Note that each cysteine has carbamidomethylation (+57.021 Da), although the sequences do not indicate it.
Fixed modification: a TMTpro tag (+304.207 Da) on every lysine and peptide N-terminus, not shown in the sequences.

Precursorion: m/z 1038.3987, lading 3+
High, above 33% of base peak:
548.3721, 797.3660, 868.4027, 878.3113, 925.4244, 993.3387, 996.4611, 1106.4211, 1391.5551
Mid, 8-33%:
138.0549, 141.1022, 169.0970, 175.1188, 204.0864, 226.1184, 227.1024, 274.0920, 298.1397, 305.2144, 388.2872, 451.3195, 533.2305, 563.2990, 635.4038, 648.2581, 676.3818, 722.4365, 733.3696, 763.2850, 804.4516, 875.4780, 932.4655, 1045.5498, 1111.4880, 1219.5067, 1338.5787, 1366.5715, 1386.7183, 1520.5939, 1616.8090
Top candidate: M[Oxidation]ESEAGADDS[Phospho]AEEGDLLDDDDNEDR (prob. 0.99)
Elemental formula: C111[13C]7H183N30[15N]2O62PS; Precursor error: -1.3 ppm; Backbone bonds with an ion: 15 of 24; Species: Rattus norvegicus; Precursor neutral mass: 3112.174 Da
Identified fragments: 175.1188 = y1+; 305.2144 = cleaved tag; 533.2305 = y4+; 648.2581 = y5+; 733.3696 = b4-CH4SO+; 763.2850 = y6+; 797.3660 = b4+; 868.4027 = b5+; 878.3113 = y7+; 925.4244 = b6+; 932.4655 = b7-CH4SO+; 993.3387 = y8+; 996.4611 = b7+; 1106.4211 = y9+; 1111.4880 = b8+; 1219.5067 = y10+; 1366.5715 = b11-H3PO4+; 1391.5551 = y12+; 1520.5939 = y13+

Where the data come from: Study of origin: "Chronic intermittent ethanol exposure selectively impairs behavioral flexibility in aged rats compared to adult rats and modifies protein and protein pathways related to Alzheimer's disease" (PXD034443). Source organism: Rattus norvegicus. Sample conditions: material: hippocampus; time: young adult (8 weeks old at start); extract: phosphopeptide enrichment; tmt mix: ethanol gavage and water gavage rats; fraction: 3. For digestion, trypsin was used. Mass spectrometer: Q Exactive HF.